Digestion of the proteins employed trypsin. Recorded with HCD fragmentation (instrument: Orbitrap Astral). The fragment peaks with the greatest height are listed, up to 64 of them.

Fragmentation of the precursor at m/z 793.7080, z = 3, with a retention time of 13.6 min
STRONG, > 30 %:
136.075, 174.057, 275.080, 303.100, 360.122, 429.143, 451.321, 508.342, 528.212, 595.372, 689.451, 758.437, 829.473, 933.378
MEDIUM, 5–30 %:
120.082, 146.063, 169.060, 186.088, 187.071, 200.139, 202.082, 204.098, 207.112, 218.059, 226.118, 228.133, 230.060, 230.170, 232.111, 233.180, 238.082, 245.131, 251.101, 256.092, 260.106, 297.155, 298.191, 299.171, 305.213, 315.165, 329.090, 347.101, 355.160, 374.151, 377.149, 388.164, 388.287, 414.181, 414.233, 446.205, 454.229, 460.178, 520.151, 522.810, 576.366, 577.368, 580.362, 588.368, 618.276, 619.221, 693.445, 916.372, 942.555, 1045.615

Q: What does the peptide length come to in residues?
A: The peptide is 18 residues long.

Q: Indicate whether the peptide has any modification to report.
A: Yes (acetylation on the N-terminus, carbamidomethylation on C4, carbamidomethylation on C11 and a TMTpro tag on K18).

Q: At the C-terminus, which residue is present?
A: Lysine (K).

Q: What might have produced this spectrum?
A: [Acetyl]-MEGC[Carbamidomethyl]VSNLMVC[Carbamidomethyl]NLAYSGK[TMTpro]
P(correct): 99%
Close rivals: none in contention

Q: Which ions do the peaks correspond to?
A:
m/z 136.075: imm. Y
m/z 146.063: a_1
m/z 169.060: int. EG-18
m/z 174.057: b_1
m/z 187.071: int. EG
m/z 200.139: int. NL-28
m/z 202.082: int. SN
m/z 218.059: int. GC[Carbamidomethyl]
m/z 228.133: int. NL
m/z 232.111: int. C[Carbamidomethyl]V-28
m/z 245.131: int. LM
m/z 251.101: int. YS
m/z 260.106: int. C[Carbamidomethyl]V
m/z 275.080: int. C[Carbamidomethyl]N
m/z 297.155: int. SNL-18
m/z 298.191: y_3^2
m/z 299.171: int. NLA
m/z 303.100: b_2
m/z 305.213: whole tag
m/z 315.165: int. SNL
m/z 329.090: int. EGC[Carbamidomethyl]-18
m/z 347.101: int. EGC[Carbamidomethyl]
m/z 360.122: b_3
m/z 374.151: int. VC[Carbamidomethyl]N
m/z 388.164: int. C[Carbamidomethyl]NL
m/z 414.233: int. VSNL
m/z 446.205: int. SNLM
m/z 451.321: y_1
m/z 508.342: y_2
m/z 520.151: b_4
m/z 577.368: y_3-18
m/z 595.372: y_3
m/z 619.221: b_5
m/z 758.437: y_4
m/z 829.473: y_5
m/z 933.378: b_8
m/z 942.555: y_6